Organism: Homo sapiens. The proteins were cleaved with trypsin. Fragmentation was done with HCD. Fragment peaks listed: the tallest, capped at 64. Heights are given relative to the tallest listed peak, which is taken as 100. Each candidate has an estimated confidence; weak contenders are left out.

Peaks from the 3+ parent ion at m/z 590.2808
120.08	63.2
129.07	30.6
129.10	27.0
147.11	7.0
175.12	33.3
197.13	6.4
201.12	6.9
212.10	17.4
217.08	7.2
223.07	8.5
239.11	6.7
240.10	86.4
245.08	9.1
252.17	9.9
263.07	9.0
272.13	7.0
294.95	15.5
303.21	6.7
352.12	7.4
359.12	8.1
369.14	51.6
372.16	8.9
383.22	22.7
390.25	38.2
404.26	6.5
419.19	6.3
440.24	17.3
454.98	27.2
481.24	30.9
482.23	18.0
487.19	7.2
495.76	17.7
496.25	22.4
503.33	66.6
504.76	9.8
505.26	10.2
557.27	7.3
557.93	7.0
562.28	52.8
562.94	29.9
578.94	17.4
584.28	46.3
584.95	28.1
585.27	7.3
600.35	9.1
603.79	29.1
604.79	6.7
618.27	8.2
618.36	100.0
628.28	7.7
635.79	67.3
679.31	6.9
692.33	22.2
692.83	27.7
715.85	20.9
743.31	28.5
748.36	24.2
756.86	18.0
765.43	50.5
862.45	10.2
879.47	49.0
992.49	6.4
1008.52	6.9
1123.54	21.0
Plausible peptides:
1. QQELM[Oxidation]DENFDLSKR | secure
PTMs: oxidation on M5 | Mass error: +6.1 ppm | Bonds covered: 12 of 13 | From protein: Calcium-binding and coiled-coil domain-containing protein 2 (CALCOCO2, Q13137) | Organism: Homo sapiens | Order taken from the database: none
Fragment matches:
m/z 618.36: y5
m/z 240.10: b2-NH3
m/z 635.79: y10^2
m/z 503.33: y4
m/z 120.08: F immonium
m/z 562.28: y9^2
m/z 369.14: b3-NH3
m/z 765.43: y6
m/z 879.47: y7
m/z 584.28: precursor-H2O^3
m/z 390.25: y3
m/z 175.12: y1
m/z 481.24: b4-H2O
m/z 603.79: y10-CH4SO^2
m/z 743.31: b6-H2O
m/z 692.83: y11^2 13C
m/z 748.36: y12-NH3^2
m/z 383.22: y6^2
m/z 496.25: y8-NH3^2
m/z 692.33: y11^2
m/z 1123.54: y9
m/z 482.23: b4-NH3
m/z 756.86: y12^2
m/z 495.76: y8-H2O^2
m/z 440.24: y7^2
m/z 505.26: y8^2 13C
m/z 862.45: y7-NH3
m/z 252.17: y4^2
m/z 504.76: y8^2
m/z 600.35: y5-H2O
m/z 245.08: int DE
m/z 263.07: int M[Oxidation]D
m/z 359.12: int DEN
m/z 628.28: b5-H2O
m/z 217.08: int DE-CO
m/z 1008.52: y8
m/z 201.12: int LS
m/z 303.21: y2
m/z 239.11: b2-H2O